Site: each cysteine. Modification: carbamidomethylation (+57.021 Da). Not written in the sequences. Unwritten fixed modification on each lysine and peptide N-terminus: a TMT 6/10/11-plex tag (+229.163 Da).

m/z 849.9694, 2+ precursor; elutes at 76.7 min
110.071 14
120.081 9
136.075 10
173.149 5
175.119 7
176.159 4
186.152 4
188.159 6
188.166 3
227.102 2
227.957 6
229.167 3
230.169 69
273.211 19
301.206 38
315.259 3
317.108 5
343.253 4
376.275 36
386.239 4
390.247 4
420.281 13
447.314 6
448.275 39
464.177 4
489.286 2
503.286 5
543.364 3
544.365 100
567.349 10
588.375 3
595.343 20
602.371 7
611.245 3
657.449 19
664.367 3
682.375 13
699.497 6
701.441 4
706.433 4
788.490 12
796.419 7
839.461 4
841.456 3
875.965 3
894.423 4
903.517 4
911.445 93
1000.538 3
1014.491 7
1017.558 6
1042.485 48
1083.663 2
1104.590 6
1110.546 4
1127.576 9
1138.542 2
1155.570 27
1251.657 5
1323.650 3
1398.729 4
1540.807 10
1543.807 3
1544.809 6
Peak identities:
120.081 → immonium F
230.169 → cleaved tag
273.211 → a1
301.206 → b1
317.108 → internal SND
376.275 → y1
386.239 → y5-NH3++
420.281 → a2
447.314 → y2
448.275 → b2
464.177 → internal FSND
544.365 → y3
567.349 → a3
595.343 → b3
657.449 → y4
664.367 → b4-H2O
682.375 → b4
788.490 → y5
796.419 → b5
841.456 → precursor-NH3++
894.423 → b6-NH3
903.517 → y6
911.445 → b6
1000.538 → y7-NH3
1014.491 → a7
1017.558 → y7
1042.485 → b7
1104.590 → y8
1127.576 → a8
1138.542 → b8-NH3
1155.570 → b8
1251.657 → y9
1323.650 → b10
1398.729 → y10
Shortlist:
1. AFFSNDMLPAK 99%
PTMs: only the fixed ones | Formula: C73[13C]8H125N15[15N]2O20S | Intensity explained: 82% | Backbone bonds with an ion: 10 of 10 | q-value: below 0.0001 | Taxon: Drosophila melanogaster

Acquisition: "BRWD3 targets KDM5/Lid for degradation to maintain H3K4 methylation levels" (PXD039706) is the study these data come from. Biological source: Drosophila melanogaster. The sample: material: embryos; time: 18-24 h after egg laying; extract: anti-HA immunoprecipitation; mixed conditions: BRWD3-HA IP and Oregon-R control IP, 3 replicates each. Enzyme: trypsin. Fragmentation by HCD; spectra measured on Orbitrap Fusion.